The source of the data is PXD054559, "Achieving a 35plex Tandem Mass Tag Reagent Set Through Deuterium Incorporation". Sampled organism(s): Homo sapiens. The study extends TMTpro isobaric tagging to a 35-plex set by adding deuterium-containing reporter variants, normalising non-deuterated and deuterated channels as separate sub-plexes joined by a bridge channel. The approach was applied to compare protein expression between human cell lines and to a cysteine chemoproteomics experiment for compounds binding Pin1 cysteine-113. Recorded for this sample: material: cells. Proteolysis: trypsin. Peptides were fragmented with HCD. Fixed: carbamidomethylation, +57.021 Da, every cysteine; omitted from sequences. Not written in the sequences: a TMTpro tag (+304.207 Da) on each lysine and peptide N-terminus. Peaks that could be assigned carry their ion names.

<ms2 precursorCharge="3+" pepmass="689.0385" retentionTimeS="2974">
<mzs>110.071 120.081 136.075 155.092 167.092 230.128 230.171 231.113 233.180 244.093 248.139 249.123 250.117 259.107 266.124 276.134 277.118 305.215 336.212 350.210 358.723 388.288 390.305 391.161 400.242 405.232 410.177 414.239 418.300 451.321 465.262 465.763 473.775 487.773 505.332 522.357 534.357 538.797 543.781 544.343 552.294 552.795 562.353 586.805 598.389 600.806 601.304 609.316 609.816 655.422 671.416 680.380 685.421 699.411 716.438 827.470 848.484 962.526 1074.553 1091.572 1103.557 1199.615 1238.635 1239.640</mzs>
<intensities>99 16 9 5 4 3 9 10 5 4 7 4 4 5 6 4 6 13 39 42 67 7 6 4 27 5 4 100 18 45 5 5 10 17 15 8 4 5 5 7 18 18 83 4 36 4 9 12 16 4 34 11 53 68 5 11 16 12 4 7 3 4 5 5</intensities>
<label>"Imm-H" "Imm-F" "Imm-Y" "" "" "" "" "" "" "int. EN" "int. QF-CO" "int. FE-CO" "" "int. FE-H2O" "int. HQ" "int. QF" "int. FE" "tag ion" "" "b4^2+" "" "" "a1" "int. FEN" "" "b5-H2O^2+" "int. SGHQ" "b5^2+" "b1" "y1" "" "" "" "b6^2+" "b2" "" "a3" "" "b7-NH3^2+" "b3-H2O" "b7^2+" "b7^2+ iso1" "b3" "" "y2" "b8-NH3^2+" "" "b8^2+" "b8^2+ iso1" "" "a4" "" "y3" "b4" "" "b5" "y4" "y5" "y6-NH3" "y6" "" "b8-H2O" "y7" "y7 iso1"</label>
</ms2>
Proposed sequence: LSGHQFENYSFK 0.99
Calculated monoisotopic mass: 2064.0926 Da; Error: +0.5 ppm; Backbone bonds with an ion: 11 of 11; Protein's organism: Homo sapiens; Order not shown by the fragments: none